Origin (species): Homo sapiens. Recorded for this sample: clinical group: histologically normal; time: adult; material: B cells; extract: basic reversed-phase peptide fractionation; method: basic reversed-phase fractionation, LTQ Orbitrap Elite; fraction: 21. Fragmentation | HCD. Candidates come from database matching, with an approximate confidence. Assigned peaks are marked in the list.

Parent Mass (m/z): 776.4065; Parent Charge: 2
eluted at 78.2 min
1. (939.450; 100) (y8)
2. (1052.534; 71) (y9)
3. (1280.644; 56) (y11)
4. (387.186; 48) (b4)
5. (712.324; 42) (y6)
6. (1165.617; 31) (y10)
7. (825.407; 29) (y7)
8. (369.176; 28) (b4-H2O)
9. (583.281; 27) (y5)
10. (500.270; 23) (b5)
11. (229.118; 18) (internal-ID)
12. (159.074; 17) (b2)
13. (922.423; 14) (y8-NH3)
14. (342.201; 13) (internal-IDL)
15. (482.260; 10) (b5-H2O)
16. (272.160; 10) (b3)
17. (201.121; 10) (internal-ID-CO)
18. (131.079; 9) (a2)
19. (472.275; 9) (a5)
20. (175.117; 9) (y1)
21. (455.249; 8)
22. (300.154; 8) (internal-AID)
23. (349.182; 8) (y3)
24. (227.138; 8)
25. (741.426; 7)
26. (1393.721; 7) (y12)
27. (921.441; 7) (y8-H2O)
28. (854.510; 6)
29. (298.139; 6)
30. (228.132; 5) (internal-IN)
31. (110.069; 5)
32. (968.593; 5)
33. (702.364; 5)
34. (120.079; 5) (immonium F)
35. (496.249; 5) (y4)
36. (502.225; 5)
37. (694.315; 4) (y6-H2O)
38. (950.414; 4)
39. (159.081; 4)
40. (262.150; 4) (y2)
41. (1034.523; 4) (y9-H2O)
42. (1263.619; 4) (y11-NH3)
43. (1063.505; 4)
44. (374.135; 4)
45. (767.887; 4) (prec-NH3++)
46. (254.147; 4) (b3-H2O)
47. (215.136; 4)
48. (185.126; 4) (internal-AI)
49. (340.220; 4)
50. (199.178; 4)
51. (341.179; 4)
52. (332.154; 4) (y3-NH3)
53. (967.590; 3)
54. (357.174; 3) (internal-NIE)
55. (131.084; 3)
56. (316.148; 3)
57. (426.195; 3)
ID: SAIDLINIESFSSR
Conf.: high, 99%
Calculated mass: 1550.7940 Da
Intensity explained: 87%
Bonds covered: 12 of 13
Protein match: Nucleolar protein 56 (NOP56, O00567)
Position in protein: 257-270
Order taken from the database: S1-A2